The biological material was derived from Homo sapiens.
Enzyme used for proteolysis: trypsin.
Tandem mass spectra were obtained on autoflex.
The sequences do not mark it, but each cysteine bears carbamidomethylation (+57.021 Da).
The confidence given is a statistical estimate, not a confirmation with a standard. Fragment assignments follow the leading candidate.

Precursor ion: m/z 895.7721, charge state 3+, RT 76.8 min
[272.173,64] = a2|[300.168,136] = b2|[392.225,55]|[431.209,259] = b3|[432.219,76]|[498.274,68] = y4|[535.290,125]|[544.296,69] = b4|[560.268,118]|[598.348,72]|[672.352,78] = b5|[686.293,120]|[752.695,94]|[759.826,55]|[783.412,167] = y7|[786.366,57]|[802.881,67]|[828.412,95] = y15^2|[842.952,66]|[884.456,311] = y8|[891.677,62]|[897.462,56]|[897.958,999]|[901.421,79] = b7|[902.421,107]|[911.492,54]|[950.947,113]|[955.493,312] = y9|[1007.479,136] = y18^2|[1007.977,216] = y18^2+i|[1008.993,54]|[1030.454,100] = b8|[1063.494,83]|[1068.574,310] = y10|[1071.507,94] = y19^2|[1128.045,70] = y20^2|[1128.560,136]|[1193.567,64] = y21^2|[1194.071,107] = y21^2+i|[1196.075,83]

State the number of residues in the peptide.
Number of residues: 23.

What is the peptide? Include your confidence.
WLMLQNDEPEDFVIATGEVHSVR
Assignment confidence: 99%

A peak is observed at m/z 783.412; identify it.
You are looking at y7 at m/z 783.412, which corresponds to the last 7 residues (GEVHSVR), charge 1+.

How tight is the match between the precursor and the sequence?
Taking 895.7708 as the calculated m/z, the error equals +1.5 ppm.

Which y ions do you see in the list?
y4, y7, y8, y9, y10, y15, y18, y19, y20 and y21.